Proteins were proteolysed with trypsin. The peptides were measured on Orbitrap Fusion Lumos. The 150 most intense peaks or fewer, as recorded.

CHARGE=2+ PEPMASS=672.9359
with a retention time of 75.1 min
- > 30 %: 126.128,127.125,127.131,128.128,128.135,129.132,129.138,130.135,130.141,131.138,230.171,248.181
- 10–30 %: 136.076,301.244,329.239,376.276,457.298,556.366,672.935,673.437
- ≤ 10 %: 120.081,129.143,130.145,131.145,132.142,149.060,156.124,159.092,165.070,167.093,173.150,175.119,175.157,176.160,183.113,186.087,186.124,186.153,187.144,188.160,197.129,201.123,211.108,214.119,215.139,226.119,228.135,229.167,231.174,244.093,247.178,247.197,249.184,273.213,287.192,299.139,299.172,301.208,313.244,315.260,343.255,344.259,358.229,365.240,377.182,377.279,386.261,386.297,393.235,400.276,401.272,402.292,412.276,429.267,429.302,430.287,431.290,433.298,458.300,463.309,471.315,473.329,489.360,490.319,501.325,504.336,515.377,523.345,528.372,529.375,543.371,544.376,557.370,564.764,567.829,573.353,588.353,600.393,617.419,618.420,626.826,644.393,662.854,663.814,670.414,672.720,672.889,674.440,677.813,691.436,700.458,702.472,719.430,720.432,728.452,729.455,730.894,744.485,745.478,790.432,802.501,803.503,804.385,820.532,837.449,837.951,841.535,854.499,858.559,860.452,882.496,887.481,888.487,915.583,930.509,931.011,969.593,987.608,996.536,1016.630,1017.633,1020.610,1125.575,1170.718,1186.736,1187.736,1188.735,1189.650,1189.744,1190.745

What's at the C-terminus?
K (lysine).

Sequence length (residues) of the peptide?
The peptide has 8 residues.

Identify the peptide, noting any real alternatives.
(+229.16)-VTLGQLQK(+229.16)
Confidence in the match: 99%

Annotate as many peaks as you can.
reporter 126.128, reporter 127.125, reporter 127.131, reporter 128.128, reporter 128.135, reporter 129.132, reporter 129.138, reporter 129.143, reporter 130.135, reporter 130.141, reporter 130.145, reporter 131.138, reporter 131.145, reporter M+1 132.142, tag ion 230.171, tag ion M+1 231.174, int. LGQ 299.172, a1 301.244, b1 329.239, y1 376.276, y1 M+1 377.279, a2 402.292, b2-H2O 412.276, b2 430.287, b2 M+1 431.290, y2 504.336, a3 515.377, b3 543.371, b3 M+1 544.376, b4 600.393, y3 617.419, y3 M+1 618.420, precursor++ 672.935, precursor++ M+1 673.437, a5 700.458, b5 728.452, b5 M+1 729.455, y4 745.478, y5 802.501, y5 M+1 803.503, b6 841.535, y6 915.583, b7 969.593, y7 1016.630, y7 M+1 1017.633

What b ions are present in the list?
b1, b2, b3, b4, b5, b6 and b7.

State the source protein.
Endothelin-converting enzyme-like 1 (Ecel1, Q9JMI0), residues 342 to 349.